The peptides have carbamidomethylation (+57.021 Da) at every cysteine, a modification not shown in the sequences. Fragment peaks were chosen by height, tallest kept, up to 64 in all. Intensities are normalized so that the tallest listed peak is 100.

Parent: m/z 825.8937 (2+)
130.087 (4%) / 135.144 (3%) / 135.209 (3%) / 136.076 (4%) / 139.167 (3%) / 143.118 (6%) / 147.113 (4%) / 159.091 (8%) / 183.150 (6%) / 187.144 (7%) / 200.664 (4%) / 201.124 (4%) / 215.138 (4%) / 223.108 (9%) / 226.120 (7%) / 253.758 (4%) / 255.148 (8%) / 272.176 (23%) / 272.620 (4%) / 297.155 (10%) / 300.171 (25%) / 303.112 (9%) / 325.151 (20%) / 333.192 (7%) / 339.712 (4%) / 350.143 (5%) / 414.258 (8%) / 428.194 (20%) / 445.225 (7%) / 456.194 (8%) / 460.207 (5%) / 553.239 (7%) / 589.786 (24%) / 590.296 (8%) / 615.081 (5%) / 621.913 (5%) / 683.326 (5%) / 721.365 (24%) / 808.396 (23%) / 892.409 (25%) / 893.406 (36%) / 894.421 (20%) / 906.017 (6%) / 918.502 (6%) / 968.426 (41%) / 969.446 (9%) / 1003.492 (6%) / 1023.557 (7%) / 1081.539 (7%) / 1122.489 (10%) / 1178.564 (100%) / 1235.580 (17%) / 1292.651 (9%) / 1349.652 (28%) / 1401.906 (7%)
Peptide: GLMGNPICSPQYWK
Match confidence: 0.99
Theoretical neutral mass: 1649.7694 Da; Precursor error: +2.1 ppm; Backbone bonds with an ion: 6 of 13; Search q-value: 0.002; Protein match: Prostaglandin G/H synthase 2 (Ptgs2, Q05769); Measured neutral mass: 1649.773 Da; Stretches of unproven order: G1-N5, P6-I7, P10-Y12
Identified fragments:
130.087 y1-NH3
136.076 immonium Y
143.118 a2
147.113 y1
159.091 immonium W
226.120 PQ internal
303.112 MGN internal
333.192 y2
456.194 b5-NH3
553.239 b6-NH3
589.786 y9 2+
721.365 y5
808.396 y6
968.426 y7
1178.564 y9

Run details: The sample originates from Mus musculus. Sample details: strain: 4T1; tumor type: breast cancer; extract: membrane-enriched fraction. The proteins underwent trypsin digestion. Instrument used: Q Exactive. Fragmentation used: HCD.